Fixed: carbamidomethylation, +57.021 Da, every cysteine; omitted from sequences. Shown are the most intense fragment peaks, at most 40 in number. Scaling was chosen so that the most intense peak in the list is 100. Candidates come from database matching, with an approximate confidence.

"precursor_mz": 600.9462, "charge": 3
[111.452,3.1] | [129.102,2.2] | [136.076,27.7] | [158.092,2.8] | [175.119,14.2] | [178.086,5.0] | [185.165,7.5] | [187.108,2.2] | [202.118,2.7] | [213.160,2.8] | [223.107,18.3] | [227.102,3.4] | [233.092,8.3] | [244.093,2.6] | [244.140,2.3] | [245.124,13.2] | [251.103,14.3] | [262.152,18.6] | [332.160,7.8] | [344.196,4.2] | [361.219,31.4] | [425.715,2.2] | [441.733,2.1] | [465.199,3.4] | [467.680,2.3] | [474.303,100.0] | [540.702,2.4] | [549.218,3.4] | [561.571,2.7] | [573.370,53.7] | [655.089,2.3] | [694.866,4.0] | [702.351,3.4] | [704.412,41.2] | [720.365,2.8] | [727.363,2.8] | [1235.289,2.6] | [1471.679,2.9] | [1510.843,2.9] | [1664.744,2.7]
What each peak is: y1 +R = 175.119; y2 +S = 262.152; y3 +V = 361.219; y4 +L = 474.303; y5 +V = 573.370; y6 +M = 704.412; b2 +YS = 251.103; b4 +VD = 465.199; y1-17 = 158.092; y2-18 = 244.140; y2-17 = 245.124; y3-17 = 344.196; b2-18 = 233.092; b3-18 = 332.160; a2 = 223.107; internal VL-28 = 185.165; internal SV = 187.108; internal VL = 213.160; internal DQ = 244.093; imm. Y = 136.076
Likeliest peptide: YSVDQENNM(ox)MVLVSR (almost certain)
Formula: C74H121N21O27S2 | Mass error: -0.8 ppm | Explained intensity: 87% | Protein match: StAR-related lipid transfer protein 7, mitochondrial (STARD7, Q9NQZ5) | Precursor neutral mass: 1799.817 Da

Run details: The sample was obtained from Homo sapiens. The protein sample was treated with trypsin for digestion. Fragmented using HCD.